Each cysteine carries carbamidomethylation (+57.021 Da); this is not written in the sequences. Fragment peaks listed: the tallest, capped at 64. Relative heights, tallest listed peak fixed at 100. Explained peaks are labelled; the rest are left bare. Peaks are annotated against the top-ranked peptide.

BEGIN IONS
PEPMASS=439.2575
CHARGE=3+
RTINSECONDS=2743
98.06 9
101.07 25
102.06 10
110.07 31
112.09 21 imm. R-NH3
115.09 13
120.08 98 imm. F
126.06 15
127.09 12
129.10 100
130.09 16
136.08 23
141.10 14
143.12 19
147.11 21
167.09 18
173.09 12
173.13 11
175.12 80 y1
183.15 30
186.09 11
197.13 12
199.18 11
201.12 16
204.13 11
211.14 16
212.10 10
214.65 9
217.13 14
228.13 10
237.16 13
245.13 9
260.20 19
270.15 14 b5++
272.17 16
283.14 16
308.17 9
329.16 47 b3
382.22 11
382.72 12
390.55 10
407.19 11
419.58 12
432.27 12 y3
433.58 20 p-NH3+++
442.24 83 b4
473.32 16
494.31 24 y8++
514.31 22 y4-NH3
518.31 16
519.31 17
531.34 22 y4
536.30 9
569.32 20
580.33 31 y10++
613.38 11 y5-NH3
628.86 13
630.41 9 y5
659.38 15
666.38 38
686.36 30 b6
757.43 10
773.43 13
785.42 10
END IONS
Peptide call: RGDLPFVVTRR
Confidence: 0.99
Runners-up: none in contention
Modified residues: none | Monoisotopic mass: 1314.7521 Da | Error: -1.0 ppm | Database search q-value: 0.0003 | Protein match: Myosin-9 (Myh9, Q8VDD5) | Location: 1923-1933 | Species: Mus musculus | Precursor neutral mass: 1314.751 Da | Order not shown by the fragments: G2-D3, T9-R10

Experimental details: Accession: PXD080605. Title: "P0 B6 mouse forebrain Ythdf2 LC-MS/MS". The sample derives from Mus musculus. Recorded for this sample: strain: C57BL/6; material: forebrain; time: postnatal day 0; genotype: wild type; treatment: Ythdf2 antibody pull-down; extract: co-immunoprecipitation, in-gel digest. Proteins were digested with trypsin. Measured on Q Exactive Plus (HCD).